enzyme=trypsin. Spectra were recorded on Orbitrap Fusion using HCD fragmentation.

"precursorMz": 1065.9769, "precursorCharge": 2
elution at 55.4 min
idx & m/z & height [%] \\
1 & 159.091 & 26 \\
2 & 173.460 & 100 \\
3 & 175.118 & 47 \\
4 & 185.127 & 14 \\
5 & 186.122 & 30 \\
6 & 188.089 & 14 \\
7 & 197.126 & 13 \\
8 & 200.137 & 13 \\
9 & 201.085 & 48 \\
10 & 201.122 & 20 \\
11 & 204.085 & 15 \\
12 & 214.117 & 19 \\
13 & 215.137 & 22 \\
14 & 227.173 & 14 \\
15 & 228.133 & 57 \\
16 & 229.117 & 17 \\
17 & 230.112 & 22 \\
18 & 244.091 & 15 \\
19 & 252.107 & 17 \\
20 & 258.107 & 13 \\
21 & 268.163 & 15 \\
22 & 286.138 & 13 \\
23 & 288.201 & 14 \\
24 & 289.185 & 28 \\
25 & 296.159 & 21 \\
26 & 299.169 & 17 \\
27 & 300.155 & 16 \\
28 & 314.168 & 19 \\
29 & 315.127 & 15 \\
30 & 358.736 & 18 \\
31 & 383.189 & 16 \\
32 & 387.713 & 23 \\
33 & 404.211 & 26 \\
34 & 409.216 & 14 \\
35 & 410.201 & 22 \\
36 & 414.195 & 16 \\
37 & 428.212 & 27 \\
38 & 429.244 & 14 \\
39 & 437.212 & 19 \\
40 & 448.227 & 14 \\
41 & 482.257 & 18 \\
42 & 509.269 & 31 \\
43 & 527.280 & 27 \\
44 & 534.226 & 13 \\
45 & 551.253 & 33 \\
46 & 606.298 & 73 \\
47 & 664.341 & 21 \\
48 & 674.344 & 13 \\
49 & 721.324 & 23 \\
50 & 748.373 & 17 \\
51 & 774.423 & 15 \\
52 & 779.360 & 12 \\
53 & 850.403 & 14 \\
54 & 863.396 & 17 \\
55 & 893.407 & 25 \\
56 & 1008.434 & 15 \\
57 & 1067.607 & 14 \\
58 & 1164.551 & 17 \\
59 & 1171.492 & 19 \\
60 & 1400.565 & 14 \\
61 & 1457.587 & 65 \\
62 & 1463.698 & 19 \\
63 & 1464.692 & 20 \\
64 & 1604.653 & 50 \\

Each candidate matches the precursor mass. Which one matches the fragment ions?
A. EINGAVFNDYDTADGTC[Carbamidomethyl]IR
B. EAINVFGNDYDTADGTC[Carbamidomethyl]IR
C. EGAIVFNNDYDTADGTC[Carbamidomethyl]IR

Option B.

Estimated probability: 99%
Ion assignments: {"y1": 175.118, "y2": 288.201, "y3": 448.227, "y5": 606.298, "y6": 721.324, "y8": 893.407, "y9": 1008.434, "y10": 1171.492, "y12": 1400.565, "y13": 1457.587, "y14": 1604.653, "b2": 201.085, "b3": 314.168, "b4": 428.212, "b5": 527.280, "b6": 674.344, "b3-H2O": 296.159, "b4-H2O": 410.201, "b5-H2O": 509.269, "int ADG": 244.091, "int AIN": 299.169}